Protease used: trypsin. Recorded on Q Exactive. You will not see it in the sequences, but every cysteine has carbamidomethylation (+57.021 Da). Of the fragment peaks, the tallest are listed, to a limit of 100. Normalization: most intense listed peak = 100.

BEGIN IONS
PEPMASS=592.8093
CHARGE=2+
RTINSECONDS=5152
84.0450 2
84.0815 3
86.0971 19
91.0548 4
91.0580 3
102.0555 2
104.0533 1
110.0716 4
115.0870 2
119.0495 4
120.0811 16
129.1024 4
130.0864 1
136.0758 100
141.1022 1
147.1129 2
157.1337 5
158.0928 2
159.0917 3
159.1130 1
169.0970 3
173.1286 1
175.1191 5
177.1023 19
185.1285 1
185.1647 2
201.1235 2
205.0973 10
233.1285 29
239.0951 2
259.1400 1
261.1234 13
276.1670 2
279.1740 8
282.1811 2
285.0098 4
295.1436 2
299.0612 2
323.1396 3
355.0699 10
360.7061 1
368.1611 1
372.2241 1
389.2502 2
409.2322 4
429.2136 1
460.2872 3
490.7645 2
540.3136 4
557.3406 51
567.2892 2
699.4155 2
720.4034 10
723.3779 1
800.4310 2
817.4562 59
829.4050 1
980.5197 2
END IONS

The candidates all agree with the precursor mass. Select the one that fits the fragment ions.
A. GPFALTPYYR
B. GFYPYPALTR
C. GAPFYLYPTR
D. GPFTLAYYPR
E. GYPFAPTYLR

B = GFYPYPALTR. For the b and y ions, the match counts are 1 for A, 14 for B, 2 for C, 1 for D and 3 for E.

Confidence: 99%
Peak assignments: 86.0971: immonium L/I, 120.0811: immonium F, 136.0758: immonium Y, 141.1022: int(PA-CO), 157.1337: int(AL-CO), 158.0928: y1-NH3+, 169.0970: int(PA), 175.1191: y1+, 177.1023: a2+, 185.1285: int(AL), 205.0973: b2+, 233.1285: int(YP-CO), 259.1400: y2-NH3+, 261.1234: int(YP), 276.1670: y2+, 279.1740: y5++, 282.1811: int(PAL), 360.7061: y6++, 368.1611: b3+, 372.2241: y3-NH3+, 389.2502: y3+, 409.2322: y7++, 429.2136: int(PYPA), 460.2872: y4+, 490.7645: y8++, 540.3136: y5-NH3+, 557.3406: y5+, 720.4034: y6+, 800.4310: y7-NH3+, 817.4562: y7+, 980.5197: y8+